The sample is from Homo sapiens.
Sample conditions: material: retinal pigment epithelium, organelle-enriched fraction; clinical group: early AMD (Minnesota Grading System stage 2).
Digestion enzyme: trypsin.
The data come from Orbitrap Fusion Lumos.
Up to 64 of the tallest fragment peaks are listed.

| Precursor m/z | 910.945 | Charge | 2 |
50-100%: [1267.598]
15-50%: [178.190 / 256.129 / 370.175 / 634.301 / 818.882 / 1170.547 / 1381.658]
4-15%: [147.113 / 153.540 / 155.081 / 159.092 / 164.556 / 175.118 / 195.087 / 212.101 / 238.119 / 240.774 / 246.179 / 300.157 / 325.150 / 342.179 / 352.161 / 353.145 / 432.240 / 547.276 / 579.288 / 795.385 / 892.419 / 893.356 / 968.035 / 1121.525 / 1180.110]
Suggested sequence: LAPGTNPPFMTFDGEVK
Confidence: 99%
Share of listed intensity explained: 62%; Backbone bonds with an ion: 9 of 16; Species: Homo sapiens; Residues whose order the peaks leave open: L1-A2, P3-T5, P8-M10, T11-F12, G14-E15
Assigned peaks:
mz,ion
147.113,y1
155.081,internal PG
212.101,internal NP
238.119,internal PGT-H2O
246.179,y2
256.129,internal PGT
342.179,internal PPF
432.240,y4
547.276,y5
634.301,y11²⁺
795.385,y7
818.882,y15²⁺
1170.547,y10
1267.598,y11
1381.658,y12